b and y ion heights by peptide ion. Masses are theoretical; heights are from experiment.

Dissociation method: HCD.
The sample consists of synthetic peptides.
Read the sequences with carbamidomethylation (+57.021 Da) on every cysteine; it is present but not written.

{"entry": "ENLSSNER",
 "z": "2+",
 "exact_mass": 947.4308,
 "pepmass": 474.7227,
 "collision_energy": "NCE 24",
 "m_z": [175.119, 244.093, 304.162, 353.180, 357.177, 418.204, 505.237, 592.269, 705.353],
 "I": [5.0, 22.0, 5.0, 6.0, 5.0, 13.0, 54.0, 100.0, 31.0],
 "annotation": ["y1", "b2", "y2", "y6 2+", "b3", "y3", "y4", "y5", "y6"]}

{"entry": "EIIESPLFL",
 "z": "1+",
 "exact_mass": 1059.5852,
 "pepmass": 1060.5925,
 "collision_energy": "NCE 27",
 "m_z": [243.134, 279.170, 356.218, 485.261, 489.307, 572.293, 576.339, 669.345, 705.382, 782.429, 818.466, 929.498],
 "I": [11.0, 12.0, 6.0, 10.0, 100.0, 19.0, 28.0, 12.0, 6.0, 18.0, 5.0, 25.0],
 "annotation": ["b2", "y2", "b3", "b4", "y4", "b5", "y5", "b6", "y6", "b7", "y7", "b8"]}

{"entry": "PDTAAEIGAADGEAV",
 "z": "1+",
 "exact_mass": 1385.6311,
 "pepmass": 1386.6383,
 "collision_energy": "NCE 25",
 "m_z": [314.135, 385.172, 456.209, 561.251, 585.251, 689.310, 698.336, 755.357, 802.394, 826.394, 897.431, 931.437, 1002.474, 1012.458, 1069.480, 1198.522, 1269.559],
 "I": [6.0, 13.0, 20.0, 5.0, 80.0, 28.0, 100.0, 28.0, 47.0, 61.0, 47.0, 16.0, 13.0, 78.0, 9.0, 72.0, 55.0],
 "annotation": ["b3", "b4", "b5", "y6", "b6", "y8", "b7", "b8", "y9", "b9", "b10", "y10", "y11", "b11", "b12", "b13", "b14"]}

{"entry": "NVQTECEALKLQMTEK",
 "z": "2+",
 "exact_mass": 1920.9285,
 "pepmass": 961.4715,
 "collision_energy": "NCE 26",
 "m_z": [214.119, 276.155, 342.177, 377.203, 443.225, 508.244, 572.267, 636.302, 749.386, 790.887, 854.916, 877.481, 904.450, 990.565, 1061.602, 1350.676, 1479.718, 1580.766],
 "I": [36.0, 12.0, 14.0, 35.0, 11.0, 33.0, 13.0, 29.0, 37.0, 35.0, 100.0, 39.0, 13.0, 14.0, 14.0, 47.0, 12.0, 28.0],
 "annotation": ["b2", "y2", "b3", "y3", "b4", "y4", "b5", "y5", "y6", "y13 2+", "y14 2+", "y7", "y15 2+", "y8", "y9", "y11", "y12", "y13"]}

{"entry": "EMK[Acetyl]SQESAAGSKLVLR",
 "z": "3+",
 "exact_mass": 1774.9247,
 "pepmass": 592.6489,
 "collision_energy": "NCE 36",
 "m_z": [175.119, 216.102, 261.090, 288.203, 314.729, 358.245, 386.756, 387.271, 422.274, 431.196, 457.793, 500.355, 501.309, 565.830, 628.450, 629.859, 673.375, 715.482, 758.428, 772.504, 843.541, 914.578, 1001.610, 1130.653, 1345.743],
 "I": [27.0, 46.0, 2.0, 17.0, 2.0, 3.0, 13.0, 20.0, 25.0, 10.0, 20.0, 40.0, 44.0, 36.0, 18.0, 18.0, 89.0, 20.0, 18.0, 100.0, 90.0, 49.0, 70.0, 55.0, 4.0],
 "annotation": ["y1", "b3 2+", "b2", "y2", "y5 2+", "y6 2+", "y7 2+", "y3", "y8 2+", "b3", "y9 2+", "y4", "y10 2+", "y11 2+", "y5", "y12 2+", "y13 2+", "y6", "y14 2+", "y7", "y8", "y9", "y10", "y11", "y13"]}

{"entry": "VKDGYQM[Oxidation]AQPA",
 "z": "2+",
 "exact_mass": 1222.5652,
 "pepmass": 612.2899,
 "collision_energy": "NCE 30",
 "m_z": [187.108, 228.171, 419.692, 455.210, 519.240, 563.282, 691.341, 838.376, 909.413, 1037.472],
 "I": [100.0, 3.0, 3.0, 2.0, 3.0, 2.0, 3.0, 3.0, 6.0, 27.0],
 "annotation": ["y2", "b2", "b7 2+", "b8 2+", "b9 2+", "b5", "b6", "b7", "b8", "b9"]}

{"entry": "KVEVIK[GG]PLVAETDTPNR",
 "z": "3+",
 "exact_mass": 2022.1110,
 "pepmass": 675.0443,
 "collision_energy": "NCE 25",
 "m_z": [175.119, 228.171, 357.213, 386.215, 406.255, 454.782, 456.282, 487.262, 511.324, 560.858, 569.366, 596.377, 602.289, 606.815, 660.898, 703.337, 711.422, 727.884, 811.504, 832.380, 898.481, 903.417, 1002.485, 1021.640, 1115.569, 1120.709, 1212.622],
 "I": [13.0, 6.0, 5.0, 13.0, 4.0, 4.0, 9.0, 25.0, 11.0, 26.0, 40.0, 8.0, 23.0, 16.0, 8.0, 39.0, 9.0, 14.0, 22.0, 39.0, 9.0, 100.0, 24.0, 11.0, 6.0, 7.0, 25.0],
 "annotation": ["y1", "b2", "b3", "y3", "b6 2+", "b7 2+", "b4", "y4", "b8 2+", "b9 2+", "b5", "b10 2+", "y5", "y11 2+", "b11 2+", "y6", "b12 2+", "y12 2+", "b6", "y7", "y15 2+", "y8", "y9", "b8", "y10", "b9", "y11"]}

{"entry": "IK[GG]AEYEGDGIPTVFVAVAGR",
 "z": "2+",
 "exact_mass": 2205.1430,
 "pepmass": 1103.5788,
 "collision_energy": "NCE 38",
 "m_z": [175.119, 232.140, 303.178, 356.229, 402.246, 427.266, 473.283, 556.309, 572.352, 719.420, 818.488, 848.415, 919.536, 1016.589, 1077.485, 1129.673, 1186.694, 1190.569, 1301.721, 1358.743, 1487.785, 1650.849, 1779.891, 1850.928],
 "I": [13.0, 6.0, 14.0, 6.0, 10.0, 9.0, 19.0, 4.0, 9.0, 18.0, 6.0, 1.0, 4.0, 100.0, 2.0, 6.0, 55.0, 1.0, 7.0, 34.0, 16.0, 13.0, 6.0, 10.0],
 "annotation": ["y1", "y2", "y3", "b2", "y4", "b3", "y5", "b4", "y6", "y7", "y8", "b6", "y9", "y10", "b9", "y11", "y12", "b10", "y13", "y14", "y15", "y16", "y17", "y18"]}

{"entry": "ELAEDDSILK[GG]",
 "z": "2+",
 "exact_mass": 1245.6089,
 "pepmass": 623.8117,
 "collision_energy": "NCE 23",
 "m_z": [243.134, 261.156, 314.171, 374.240, 443.214, 467.230, 487.324, 502.748, 559.290, 574.356, 689.383, 760.300, 804.410, 873.384, 933.452, 986.468, 1004.490],
 "I": [20.0, 100.0, 5.0, 55.0, 3.0, 3.0, 5.0, 8.0, 2.0, 4.0, 8.0, 3.0, 23.0, 10.0, 18.0, 14.0, 44.0],
 "annotation": ["b2", "y1", "b3", "y2", "b4", "y7 2+", "y3", "y8 2+", "y9 2+", "y4", "y5", "b7", "y6", "b8", "y7", "b9", "y8"]}

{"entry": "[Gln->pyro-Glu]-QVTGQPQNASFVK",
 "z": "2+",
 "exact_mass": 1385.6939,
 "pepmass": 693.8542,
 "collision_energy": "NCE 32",
 "m_z": [147.113, 211.108, 246.181, 312.155, 369.177, 393.250, 445.740, 480.282, 497.235, 551.319, 665.362, 793.420, 890.473, 907.427, 1075.553, 1240.596],
 "I": [16.0, 3.0, 6.0, 26.0, 11.0, 5.0, 21.0, 9.0, 4.0, 8.0, 13.0, 4.0, 100.0, 2.0, 1.0, 1.0],
 "annotation": ["y1", "b2", "y2", "b3", "b4", "y3", "y8 2+", "y4", "b5", "y5", "y6", "y7", "y8", "b9", "y10", "b12"]}